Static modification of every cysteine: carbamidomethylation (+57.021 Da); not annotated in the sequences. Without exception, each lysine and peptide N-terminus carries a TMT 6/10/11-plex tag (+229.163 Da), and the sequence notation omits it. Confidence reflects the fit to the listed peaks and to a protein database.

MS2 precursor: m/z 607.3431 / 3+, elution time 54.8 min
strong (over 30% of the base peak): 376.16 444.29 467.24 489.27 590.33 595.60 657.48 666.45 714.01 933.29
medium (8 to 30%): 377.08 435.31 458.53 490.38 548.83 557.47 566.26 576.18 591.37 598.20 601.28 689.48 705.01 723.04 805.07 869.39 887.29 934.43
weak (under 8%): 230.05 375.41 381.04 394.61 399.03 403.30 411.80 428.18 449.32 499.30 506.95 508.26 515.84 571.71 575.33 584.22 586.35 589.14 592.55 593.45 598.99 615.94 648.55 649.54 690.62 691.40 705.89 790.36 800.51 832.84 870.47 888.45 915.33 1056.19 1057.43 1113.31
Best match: STASDNQPTVTIK (confident, 99%)
Molecular formula: C72[13C]8H136N18[15N]2O27
Intensity explained: 69%
Backbone bonds with an ion: 8 of 12
Species: Mus musculus
Observed mass: 1819.007 Da
Cleavage: one end was not made by the enzyme
Assigned peaks:
714.01: b12-18^2
590.33: y3
376.16: y1
444.29: y6^2
933.29: b7
489.27: y2
657.48: b11-18^2 or y10-18^2
467.24: b7^2
666.45: y10^2 or b11^2
435.31: y6-18^2
723.04: b12^2
934.43: b7 13C
591.37: y3 13C
566.26: b9^2
601.28: precursor-18^3
490.38: y2 13C
576.18: b4
377.08: y1 13C
689.48: y4
515.84: b8^2
508.26: y7^2
915.33: b7-18
790.36: y5

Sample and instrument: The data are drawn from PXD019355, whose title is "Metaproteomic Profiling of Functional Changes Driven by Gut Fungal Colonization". The material is from Mus musculus. Conditions of this sample: material: jejunal tissue. The peptides result from digestion with trypsin. Instrument: Orbitrap Fusion Lumos, CID. MS2 resolution: low (0.5 m/z tolerance).